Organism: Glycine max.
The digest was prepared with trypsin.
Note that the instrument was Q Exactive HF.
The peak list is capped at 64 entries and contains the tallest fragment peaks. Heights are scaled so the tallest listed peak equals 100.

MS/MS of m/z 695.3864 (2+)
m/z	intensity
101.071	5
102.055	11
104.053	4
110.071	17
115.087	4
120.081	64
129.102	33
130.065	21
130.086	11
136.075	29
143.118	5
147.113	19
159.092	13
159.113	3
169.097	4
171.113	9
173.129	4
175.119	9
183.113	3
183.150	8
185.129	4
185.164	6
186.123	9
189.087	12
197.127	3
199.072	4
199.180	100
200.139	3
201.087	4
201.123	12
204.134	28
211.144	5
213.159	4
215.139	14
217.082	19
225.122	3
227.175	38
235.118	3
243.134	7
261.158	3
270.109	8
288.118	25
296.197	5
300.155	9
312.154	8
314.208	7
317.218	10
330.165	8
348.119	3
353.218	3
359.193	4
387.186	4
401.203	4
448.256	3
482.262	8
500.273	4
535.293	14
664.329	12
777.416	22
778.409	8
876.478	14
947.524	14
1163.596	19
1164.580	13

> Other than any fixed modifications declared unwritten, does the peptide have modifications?
None to report.

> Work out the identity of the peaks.
147.11 (y1 +K) | 204.13 (y2 +G) | 317.22 (y3 +I) | 448.26 (y4 +M) | 535.29 (y5 +S) | 664.33 (y6 +E) | 777.42 (y7 +L) | 876.48 (y8 +V) | 947.52 (y9 +A) | 1163.60 (y11 +SE) | 227.18 (b2 +LL) | 314.21 (b3 +S) | 129.10 (y1-H2O) | 130.09 (y1-NH3) | 186.12 (y2-H2O) | 296.20 (b3-H2O) | 199.18 (a2) | 143.12 (int AV-CO) | 171.11 (int AV) | 173.13 (int LS-CO) | 183.11 (int LS-H2O) | 185.16 (int VL-CO) | 189.09 (int SE-CO) | 199.07 (int SE-H2O) | 201.09 (int EA) | 201.12 (int LS) | 213.16 (int VL) | 215.14 (int LE-CO) | 217.08 (int SE) | 225.12 (int LE-H2O) | 243.13 (int LE) | 270.11 (int SEA-H2O) | 288.12 (int SEA) | 300.16 (int EAV) | 312.15 (int LSE-H2O) | 330.17 (int LSE) | 348.12 (int ESM) | 387.19 (int SEAV) | 401.20 (int LSEA) | 102.06 (imm. E) | 104.05 (imm. M)

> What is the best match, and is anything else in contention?
LLSEAVLESMIGK (99%)

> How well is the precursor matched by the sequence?
From the calculated m/z, 695.3865, an error of -0.2 ppm follows.

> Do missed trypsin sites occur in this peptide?
Count: 0.

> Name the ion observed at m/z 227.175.
For m/z 227.175, the assignment is b2: the first 2 residues (LL), charge 1+.

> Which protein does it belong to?
Chalcone--flavanone isomerase 2-A (CHI2-A, Q53B74), residues 183 to 195; it is shared, with other genes numbering 2.